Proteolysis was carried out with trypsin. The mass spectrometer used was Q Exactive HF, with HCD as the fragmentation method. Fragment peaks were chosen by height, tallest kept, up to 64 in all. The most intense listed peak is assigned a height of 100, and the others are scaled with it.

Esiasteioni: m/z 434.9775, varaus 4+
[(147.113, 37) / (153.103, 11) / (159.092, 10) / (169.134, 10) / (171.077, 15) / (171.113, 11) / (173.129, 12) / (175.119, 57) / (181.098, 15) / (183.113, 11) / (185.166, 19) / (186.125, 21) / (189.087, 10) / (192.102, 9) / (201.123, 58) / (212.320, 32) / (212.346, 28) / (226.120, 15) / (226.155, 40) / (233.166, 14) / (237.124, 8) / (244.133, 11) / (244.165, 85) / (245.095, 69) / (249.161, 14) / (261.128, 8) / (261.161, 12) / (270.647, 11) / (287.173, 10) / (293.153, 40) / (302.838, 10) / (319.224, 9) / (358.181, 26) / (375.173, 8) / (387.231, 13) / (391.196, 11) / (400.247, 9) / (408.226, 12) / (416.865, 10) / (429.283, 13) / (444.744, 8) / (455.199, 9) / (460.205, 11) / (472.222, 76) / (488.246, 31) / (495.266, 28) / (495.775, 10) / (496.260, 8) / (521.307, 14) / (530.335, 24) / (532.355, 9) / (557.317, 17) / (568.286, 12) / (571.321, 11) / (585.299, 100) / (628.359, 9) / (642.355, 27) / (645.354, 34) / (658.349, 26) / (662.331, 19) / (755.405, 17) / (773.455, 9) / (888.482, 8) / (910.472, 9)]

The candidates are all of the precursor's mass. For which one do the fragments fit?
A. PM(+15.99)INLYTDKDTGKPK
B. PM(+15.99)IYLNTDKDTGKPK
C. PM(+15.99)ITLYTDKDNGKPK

A fits best.

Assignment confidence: 98%
Peak assignments:
- y1, 147.113
- y2, 244.165
- y4, 429.283
- y5, 530.335
- y6, 645.354
- y7, 773.455
- y7++, 387.231
- y8, 888.482
- y8++, 444.744
- y9++, 495.266
- b2, 245.095
- b3, 358.181
- b4, 472.222
- b5, 585.299
- y2-H2O, 226.155
- b2-CH4SO, 181.098
- b4-CH4SO, 408.226
- b4-NH3, 455.199
- b5-CH4SO, 521.307
- b5-NH3, 568.286
- internal GK, 186.125
- internal M(+15.99)I, 261.128
- internal TGK, 287.173
- internal M(+15.99)IN, 375.173
- internal NLY, 391.196
- internal TDKD, 460.205